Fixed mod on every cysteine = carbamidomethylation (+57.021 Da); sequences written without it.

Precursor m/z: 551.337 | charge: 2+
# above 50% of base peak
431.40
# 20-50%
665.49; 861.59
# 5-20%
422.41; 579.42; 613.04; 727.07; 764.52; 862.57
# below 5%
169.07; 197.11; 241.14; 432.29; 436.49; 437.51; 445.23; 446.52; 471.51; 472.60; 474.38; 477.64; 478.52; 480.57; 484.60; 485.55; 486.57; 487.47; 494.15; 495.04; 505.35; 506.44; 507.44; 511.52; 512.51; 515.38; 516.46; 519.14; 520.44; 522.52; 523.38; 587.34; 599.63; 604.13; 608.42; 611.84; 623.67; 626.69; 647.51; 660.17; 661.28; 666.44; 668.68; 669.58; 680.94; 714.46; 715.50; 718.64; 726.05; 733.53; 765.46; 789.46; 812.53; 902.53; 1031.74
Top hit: (fo)-LVPVGYGIKK
Confidence: 0.85
Runners-up: none of these (0.15)
Molecular formula: C53H88N12O13
Calculated monoisotopic mass: 1100.6594 Da
Share of listed intensity explained: 54%
Bonds covered: 6 of 9
Observed mass: 1100.659 Da
Order not shown by the fragments: L1-V2, I8-K10
Ion assignments:
431.40 → y8++
445.23 → y4
608.42 → y5
665.49 → y6
666.44 → y6 M+1
714.46 → b7
764.52 → y7
765.46 → y7 M+1
861.59 → y8
862.57 → y8 M+1

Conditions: The study's record names Mus musculus and Rattus norvegicus. The sample: material: brain membrane fraction; treatment: affinity purification with anti-GBRG2; method: Orbitrap Elite, CID top10. For digestion, trypsin was used. Fragmentation by CID. MS2 resolution: low (0.5 m/z tolerance).